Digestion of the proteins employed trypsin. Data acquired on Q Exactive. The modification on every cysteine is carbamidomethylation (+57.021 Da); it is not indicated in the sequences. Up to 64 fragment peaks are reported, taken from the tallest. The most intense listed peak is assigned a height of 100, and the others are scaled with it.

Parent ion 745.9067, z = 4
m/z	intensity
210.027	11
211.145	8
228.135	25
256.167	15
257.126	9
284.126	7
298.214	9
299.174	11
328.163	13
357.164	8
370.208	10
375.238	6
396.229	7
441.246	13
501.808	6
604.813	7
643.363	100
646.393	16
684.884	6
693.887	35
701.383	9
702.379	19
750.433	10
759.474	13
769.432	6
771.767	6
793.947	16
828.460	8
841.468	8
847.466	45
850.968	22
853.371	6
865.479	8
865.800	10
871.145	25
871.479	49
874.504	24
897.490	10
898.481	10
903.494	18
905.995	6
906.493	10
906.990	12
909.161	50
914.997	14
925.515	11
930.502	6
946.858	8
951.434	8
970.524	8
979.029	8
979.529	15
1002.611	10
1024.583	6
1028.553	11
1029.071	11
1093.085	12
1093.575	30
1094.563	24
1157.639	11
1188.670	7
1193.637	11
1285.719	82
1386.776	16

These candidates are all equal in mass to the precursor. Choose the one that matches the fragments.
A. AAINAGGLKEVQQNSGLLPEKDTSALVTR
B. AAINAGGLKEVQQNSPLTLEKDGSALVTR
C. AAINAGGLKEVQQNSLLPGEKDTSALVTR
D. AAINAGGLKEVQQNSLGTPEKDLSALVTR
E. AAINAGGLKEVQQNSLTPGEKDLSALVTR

E, i.e. AAINAGGLKEVQQNSLTPGEKDLSALVTR. Matched b and y fragment ions: 21 for A, 22 for B, 23 for C, 27 for D and 29 for E.

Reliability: 99%
Fragment assignments:
228.135: internal IN
256.167: b3
257.126: internal QQ
284.126: internal PGE
299.174: internal AIN
370.208: b4
375.238: y3
441.246: b5
501.808: y9(2+)
643.363: y12(2+)
646.393: y6
684.884: y13-H2O(2+)
693.887: y13(2+)
750.433: y14(2+)
759.474: y7
793.947: y15(2+)
828.460: y23(3+)
847.466: y24(3+)
850.968: y16(2+)
871.145: y25(3+)
871.479: y25(3+) M+1
874.504: y8
905.995: y17-H2O(2+)
906.493: y17-NH3(2+)
906.990: y17-NH3(2+) M+1
909.161: y26(3+)
914.997: y17(2+)
925.515: b10
946.858: y27(3+)
970.524: y28(3+)
979.029: y18(2+)
979.529: y18(2+) M+1
1002.611: y9
1024.583: b11
1028.553: y19(2+)
1093.085: y20(2+)
1188.670: y11
1285.719: y12
1386.776: y13